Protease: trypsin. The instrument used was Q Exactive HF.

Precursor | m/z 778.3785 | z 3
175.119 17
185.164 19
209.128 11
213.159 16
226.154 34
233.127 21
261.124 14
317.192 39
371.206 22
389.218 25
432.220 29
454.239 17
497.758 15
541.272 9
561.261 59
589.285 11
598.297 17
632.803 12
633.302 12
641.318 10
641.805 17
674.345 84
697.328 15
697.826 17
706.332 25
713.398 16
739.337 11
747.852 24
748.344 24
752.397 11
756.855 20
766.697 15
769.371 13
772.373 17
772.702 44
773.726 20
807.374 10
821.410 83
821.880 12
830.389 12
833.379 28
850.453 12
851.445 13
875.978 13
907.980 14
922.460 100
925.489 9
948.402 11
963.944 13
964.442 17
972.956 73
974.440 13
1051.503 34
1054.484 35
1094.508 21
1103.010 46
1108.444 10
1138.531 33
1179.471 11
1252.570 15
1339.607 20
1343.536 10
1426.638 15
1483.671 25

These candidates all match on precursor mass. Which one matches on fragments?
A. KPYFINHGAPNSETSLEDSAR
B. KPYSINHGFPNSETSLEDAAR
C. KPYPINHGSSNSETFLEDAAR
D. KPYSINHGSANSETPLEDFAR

Select C (KPYPINHGSSNSETFLEDAAR). Ion types: b and y; matched: 7 for A, 11 for B, 28 for C and 6 for D.

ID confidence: secure
Identified fragments:
y1	175.119
b2-NH3	209.128
b2	226.154
internal PY-CO	233.127
internal PY	261.124
y3	317.192
b3-H2O	371.206
b3	389.218
y4	432.220
b8++	454.239
b9++	497.758
b10++	541.272
y5	561.261
b11-H2O++	589.285
b11++	598.297
b12-H2O++	632.803
b12-NH3++	633.302
b12++	641.805
y6	674.345
b13-H2O++	697.328
b13-H2O++ isotope	697.826
b13++	706.332
b6	713.398
b14-H2O++	747.852
b14-NH3++	748.344
b14++	756.855
prec-H2O+++	772.373
prec-NH3+++	772.702
y7	821.410
b15-NH3++	821.880
b15++	830.389
b7	850.453
y8	922.460
y18-H2O++	963.944
y18-NH3++	964.442
y18++	972.956
y9	1051.503
y19++	1054.484
y20++	1103.010
y10	1138.531
y11	1252.570
y12	1339.607
y13	1426.638
y14	1483.671